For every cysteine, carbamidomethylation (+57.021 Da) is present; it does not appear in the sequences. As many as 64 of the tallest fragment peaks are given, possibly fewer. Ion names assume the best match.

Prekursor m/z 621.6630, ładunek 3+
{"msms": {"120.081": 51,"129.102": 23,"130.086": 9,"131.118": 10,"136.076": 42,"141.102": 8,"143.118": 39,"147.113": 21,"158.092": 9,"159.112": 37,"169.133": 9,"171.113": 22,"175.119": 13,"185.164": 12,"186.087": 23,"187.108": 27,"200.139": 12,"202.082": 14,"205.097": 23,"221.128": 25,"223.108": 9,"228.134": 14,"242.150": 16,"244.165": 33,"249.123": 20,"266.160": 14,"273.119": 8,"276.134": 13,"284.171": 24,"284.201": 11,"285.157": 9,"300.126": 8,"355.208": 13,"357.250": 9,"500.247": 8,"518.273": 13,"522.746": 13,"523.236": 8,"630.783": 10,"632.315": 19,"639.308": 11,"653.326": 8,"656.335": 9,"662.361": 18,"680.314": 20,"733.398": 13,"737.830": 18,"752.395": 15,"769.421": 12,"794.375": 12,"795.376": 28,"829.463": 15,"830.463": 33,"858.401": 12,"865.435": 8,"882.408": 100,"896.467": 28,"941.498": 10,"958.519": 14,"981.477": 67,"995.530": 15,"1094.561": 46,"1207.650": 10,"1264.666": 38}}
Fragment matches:
- y1 +K, 147.113
- y2 +H, 284.171
- y3 +A, 355.208
- y4 +Y, 518.273
- y5 +N, 632.315
- y6 +Y, 795.376
- y7 +S, 882.408
- y8 +V, 981.477
- y9 +L, 1094.561
- y10 +L, 1207.650
- y11 +G, 1264.666
- b2 +VS, 187.108
- b7, 656.335
- b8 +L, 769.421
- y1-H2O, 129.102
- y1-NH3, 130.086
- y2-H2O, 266.160
- b7-NH3, 639.308
- b8-NH3, 752.395
- a2, 159.112
- LG-CO internal, 143.118
- NA-CO internal, 158.092
- LG internal, 171.113
- NA internal, 186.087
- NL-CO internal, 200.139
- SN internal, 202.082
- NL internal, 228.134
- SNA internal, 273.119
- NLG internal, 285.157
- Y immonium, 136.076
Peptide matches:
1. VSNANLGLLVSYNYAHK (0.99)
Chemical formula: C84H131N23O25
Theoretical neutral mass: 1861.9686 Da

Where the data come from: Proteolytic enzyme: trypsin. Precursors were fragmented using HCD; instrument: Q Exactive HF.